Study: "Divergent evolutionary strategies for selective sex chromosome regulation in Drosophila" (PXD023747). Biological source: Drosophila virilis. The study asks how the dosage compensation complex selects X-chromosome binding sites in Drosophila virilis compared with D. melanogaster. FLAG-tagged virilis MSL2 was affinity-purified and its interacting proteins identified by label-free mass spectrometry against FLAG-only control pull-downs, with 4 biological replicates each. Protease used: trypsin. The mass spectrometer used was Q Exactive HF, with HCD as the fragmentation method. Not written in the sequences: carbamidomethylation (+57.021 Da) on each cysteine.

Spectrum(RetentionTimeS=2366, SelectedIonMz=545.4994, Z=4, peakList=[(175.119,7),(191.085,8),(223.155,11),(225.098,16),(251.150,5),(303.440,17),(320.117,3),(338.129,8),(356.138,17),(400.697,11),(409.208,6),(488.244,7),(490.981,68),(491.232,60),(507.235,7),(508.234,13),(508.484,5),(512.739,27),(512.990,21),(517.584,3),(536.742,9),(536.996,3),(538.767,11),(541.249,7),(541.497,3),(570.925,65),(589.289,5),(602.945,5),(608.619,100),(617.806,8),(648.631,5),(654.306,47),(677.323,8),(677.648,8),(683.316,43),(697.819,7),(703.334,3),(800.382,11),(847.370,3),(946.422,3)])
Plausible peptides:
* MSHICRCGTTSAPGRATCR (99%)
Modified residues: only the fixed ones; Molecular formula: C83H143N33O28S4; Calculated monoisotopic mass: 2177.9663 Da; Bonds covered: 13 of 18; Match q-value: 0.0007; Observed mass: 2177.968 Da; Order taken from the database: S11-A12, P13-R15, A16-C18
Fragment annotation: 175.12 = y(1); 191.09 = a(2); 223.16 = int(HI-CO); 225.10 = int(SH); 251.15 = int(HI); 338.13 = b(3)-H2O; 356.14 = b(3); 400.70 = y(7)-NH3 2+; 409.21 = y(7) 2+; 488.24 = y(9) 2+; 490.98 = y(17) 4+; 491.23 = y(17) 4+ M+1; 507.24 = y(4); 512.74 = y(18) 4+; 512.99 = y(18) 4+ M+1; 517.58 = y(14) 3+; 538.77 = y(10) 2+; 570.93 = y(15) 3+; 589.29 = y(11) 2+; 608.62 = y(16) 3+; 617.81 = y(12) 2+; 654.31 = y(17) 3+; 683.32 = y(18) 3+; 697.82 = y(13) 2+; 703.33 = y(6)-NH3; 800.38 = y(7)-NH3; 847.37 = y(15)-NH3 2+